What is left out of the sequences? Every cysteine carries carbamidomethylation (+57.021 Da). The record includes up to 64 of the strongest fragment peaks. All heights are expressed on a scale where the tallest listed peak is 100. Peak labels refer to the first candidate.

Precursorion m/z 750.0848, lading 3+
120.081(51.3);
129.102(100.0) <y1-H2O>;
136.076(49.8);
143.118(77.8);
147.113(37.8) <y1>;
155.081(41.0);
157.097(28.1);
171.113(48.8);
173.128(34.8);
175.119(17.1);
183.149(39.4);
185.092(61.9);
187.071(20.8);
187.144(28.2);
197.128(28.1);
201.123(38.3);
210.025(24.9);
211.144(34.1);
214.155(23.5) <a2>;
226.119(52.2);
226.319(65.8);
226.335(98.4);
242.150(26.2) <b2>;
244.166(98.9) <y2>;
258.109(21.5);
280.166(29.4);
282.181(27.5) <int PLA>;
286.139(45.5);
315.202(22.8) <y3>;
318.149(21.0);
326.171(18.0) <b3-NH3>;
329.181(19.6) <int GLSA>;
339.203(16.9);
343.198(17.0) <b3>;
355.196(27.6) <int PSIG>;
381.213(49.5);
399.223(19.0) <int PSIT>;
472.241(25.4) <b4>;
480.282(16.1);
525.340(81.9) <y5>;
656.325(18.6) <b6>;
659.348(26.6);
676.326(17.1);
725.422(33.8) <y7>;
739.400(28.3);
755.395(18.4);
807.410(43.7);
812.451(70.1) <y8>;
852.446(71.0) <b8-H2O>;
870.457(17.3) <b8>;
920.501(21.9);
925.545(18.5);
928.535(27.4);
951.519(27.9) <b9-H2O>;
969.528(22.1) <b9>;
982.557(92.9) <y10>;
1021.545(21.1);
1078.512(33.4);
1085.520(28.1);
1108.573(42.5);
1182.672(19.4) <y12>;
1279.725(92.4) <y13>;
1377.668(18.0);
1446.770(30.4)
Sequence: QITEPSITVPSIGLSAEPLAPK
Conf.: 99%
Modified residues: none
Calculated monoisotopic mass: 2247.2362 Da
Matched intensity: 42%
Backbone bonds with an ion: 14 of 21
Species: Rattus norvegicus
Measured neutral mass: 2247.233 Da

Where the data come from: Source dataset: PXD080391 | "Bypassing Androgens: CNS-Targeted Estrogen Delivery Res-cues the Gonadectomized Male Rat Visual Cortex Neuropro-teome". Material from Rattus norvegicus was analysed. Enzymatic digestion was performed using trypsin. Data were collected on Orbitrap Exploris 480.